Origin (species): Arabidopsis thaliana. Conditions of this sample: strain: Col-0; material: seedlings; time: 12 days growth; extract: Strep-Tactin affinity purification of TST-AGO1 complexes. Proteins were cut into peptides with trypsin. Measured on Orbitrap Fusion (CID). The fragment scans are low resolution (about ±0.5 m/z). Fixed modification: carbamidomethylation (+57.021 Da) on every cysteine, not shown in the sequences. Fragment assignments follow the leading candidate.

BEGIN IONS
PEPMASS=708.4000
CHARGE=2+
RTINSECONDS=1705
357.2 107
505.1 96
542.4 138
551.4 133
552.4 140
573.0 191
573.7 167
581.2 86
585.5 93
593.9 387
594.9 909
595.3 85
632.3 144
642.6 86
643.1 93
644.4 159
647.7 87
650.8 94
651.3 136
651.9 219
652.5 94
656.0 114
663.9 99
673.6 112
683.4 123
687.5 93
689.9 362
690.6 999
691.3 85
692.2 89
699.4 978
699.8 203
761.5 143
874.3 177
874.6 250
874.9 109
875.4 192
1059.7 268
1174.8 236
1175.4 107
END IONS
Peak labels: y5+ at 632.3; y6+ at 761.5; y7+ at 874.6; y9+ at 1059.7; y10+ at 1174.8; y11++ at 651.9; b3+ at 357.2; b5+ at 542.4; precursor-H2O++ at 699.4
Candidates:
  IKDGKLELEQSR, probability 0.99
Modified residues: none; Chemical formula: C60H106N18O21; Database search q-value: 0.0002; Neutral mass: 1414.785 Da